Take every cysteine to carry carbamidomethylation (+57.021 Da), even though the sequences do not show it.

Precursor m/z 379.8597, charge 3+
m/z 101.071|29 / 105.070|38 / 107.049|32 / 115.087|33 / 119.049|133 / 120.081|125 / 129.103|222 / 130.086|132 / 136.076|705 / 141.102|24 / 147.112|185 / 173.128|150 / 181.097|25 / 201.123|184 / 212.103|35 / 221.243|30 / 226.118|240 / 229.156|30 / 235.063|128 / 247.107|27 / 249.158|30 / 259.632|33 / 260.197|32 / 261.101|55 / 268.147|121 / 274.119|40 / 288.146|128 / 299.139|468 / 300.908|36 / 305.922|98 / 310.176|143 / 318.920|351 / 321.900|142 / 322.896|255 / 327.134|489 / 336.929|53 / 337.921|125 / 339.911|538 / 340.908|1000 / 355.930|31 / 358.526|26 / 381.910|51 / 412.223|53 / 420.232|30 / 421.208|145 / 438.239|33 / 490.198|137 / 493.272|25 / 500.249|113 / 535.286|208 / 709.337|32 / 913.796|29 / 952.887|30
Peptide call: YYYIPQYK
ID confidence: firm
PTMs: none
Chemical formula: C58H76N10O14
Precursor mass error: +2.7 ppm
Protein's organism: Homo sapiens
Neutral mass: 1136.557 Da
Residues the ladder does not order: none
Labelled peaks: y1 147.11; y2 310.18; y3 438.24; y4 535.29; y4++ 268.15; b2 327.13; b3 490.20; y1-H2O 129.10; y1-NH3 130.09; y3-NH3 421.21; y4-NH3++ 259.63; a2 299.14; imm. Q 101.07; imm. Y 136.08

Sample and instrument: The biological source of the sample is Homo sapiens. Protein cleavage by trypsin. Peptide fragmentation: HCD.